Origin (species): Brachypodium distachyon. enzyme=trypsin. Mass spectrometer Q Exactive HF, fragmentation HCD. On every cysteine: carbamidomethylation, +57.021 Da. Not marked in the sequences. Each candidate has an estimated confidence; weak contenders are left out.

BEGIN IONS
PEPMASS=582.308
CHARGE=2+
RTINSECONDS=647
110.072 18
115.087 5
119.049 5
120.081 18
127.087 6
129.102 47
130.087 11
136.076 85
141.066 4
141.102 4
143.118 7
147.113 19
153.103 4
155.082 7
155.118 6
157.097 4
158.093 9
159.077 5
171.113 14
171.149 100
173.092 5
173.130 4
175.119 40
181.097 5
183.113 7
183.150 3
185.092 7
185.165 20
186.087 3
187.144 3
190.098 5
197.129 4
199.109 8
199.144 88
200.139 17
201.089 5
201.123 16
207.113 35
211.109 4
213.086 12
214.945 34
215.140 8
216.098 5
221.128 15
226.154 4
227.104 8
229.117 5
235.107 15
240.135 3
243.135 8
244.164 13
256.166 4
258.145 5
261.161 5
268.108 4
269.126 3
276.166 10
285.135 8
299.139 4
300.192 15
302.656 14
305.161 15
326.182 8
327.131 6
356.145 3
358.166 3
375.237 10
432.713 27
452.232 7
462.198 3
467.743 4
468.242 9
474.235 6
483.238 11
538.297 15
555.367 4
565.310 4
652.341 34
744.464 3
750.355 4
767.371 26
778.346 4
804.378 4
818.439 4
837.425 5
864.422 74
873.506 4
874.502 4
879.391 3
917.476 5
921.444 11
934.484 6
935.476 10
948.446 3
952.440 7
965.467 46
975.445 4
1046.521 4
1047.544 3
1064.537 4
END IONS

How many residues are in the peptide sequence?
10 residues in total.

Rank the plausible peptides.
VVTPDNYVTR
Match confidence: 0.99

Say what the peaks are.
175.119 y1 +R; 276.166 y2 +T; 375.237 y3 +V; 538.297 y4 +Y; 652.341 y5 +N; 767.371 y6 +D; 864.422 y7 +P; 432.713 y7^2; 965.467 y8 +T; 483.238 y8^2; 1064.537 y9 +V; 199.144 b2 +VV; 300.192 b3 +T; 158.093 y1-17; 948.446 y8-17; 474.235 y8-18^2; 1046.521 y9-18; 171.149 a2; 171.113 internal-TP-28; 173.130 internal-VT-28; 181.097 internal-TP-18; 183.113 internal-VT-18; 185.092 internal-PD-28; 199.109 internal-TP; 201.123 internal-VT; 213.086 internal-PD; 327.131 internal-PDN; 136.076 Y immonium